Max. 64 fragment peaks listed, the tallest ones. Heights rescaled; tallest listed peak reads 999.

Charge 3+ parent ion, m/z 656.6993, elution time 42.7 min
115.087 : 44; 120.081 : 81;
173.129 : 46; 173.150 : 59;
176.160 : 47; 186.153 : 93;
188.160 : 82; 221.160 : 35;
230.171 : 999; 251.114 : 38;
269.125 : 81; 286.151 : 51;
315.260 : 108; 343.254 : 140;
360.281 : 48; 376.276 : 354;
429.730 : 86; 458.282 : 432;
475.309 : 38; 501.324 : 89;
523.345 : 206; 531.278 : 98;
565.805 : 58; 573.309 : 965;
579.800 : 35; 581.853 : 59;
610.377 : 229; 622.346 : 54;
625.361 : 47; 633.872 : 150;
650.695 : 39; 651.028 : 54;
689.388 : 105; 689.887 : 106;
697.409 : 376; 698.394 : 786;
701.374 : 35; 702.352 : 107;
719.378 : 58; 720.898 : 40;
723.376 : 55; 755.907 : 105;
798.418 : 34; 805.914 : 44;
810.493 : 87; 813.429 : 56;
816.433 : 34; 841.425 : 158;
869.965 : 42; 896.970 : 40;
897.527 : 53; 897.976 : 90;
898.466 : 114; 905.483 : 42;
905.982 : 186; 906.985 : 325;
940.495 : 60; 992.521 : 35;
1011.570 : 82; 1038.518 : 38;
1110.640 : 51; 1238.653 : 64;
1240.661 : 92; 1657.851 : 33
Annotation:
- cleaved tag, 230.171
- b3, 573.309
- y10²⁺, 698.394
- b2, 458.282
- y4, 697.409
- y1, 376.276
- y3, 610.377
- y2, 523.345
- b5-NH3, 841.425
- y9²⁺, 633.872
- b1, 343.254
- a1, 315.260
- b4, 702.352
- y10-NH3²⁺, 689.887
- y10-H2O²⁺, 689.388
- y11²⁺, 755.907
- y5, 810.493
- b5²⁺, 429.730
- y7, 1011.570
- imm F, 120.081
- b6-NH3, 940.495
- y12²⁺, 813.429
- b11²⁺, 723.376
- p-NH3³⁺, 651.028
- y6, 897.527
- internal ER, 286.151
- y8, 1110.640
- y9-NH3²⁺, 625.361
- p-H2O³⁺, 650.695
- b8²⁺, 579.800
Peptide: [TMT6plex]-LDDERVNSLSSFK[TMT6plex]
Probability correct: 99%
Modified residues: a TMT 6/10/11-plex tag on the N-terminus and a TMT 6/10/11-plex tag on K13
Bonds covered: 12 of 12
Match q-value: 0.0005
Source protein: Collagen alpha-2(VI) chain (Col6a2, Q02788)
Location: 691-703
Organism: Mus musculus
Neutral mass: 1967.076 Da
Order not shown by the fragments: none

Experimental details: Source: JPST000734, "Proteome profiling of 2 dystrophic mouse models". The sample was prepared from Mus musculus. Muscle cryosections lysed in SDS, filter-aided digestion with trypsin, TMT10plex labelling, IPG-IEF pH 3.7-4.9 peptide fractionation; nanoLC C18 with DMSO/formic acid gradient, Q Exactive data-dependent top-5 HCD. Sample details: strain: C57BL/6 background; material: tibialis anterior muscle; health: mixed: healthy and Duchenne muscular dystrophy models; multiplexed genotypes: wild type, mdx, mdx52 (3 mice each); fraction: IEF fraction 49. Protein cleavage by trypsin. Instrument: Q Exactive, HCD.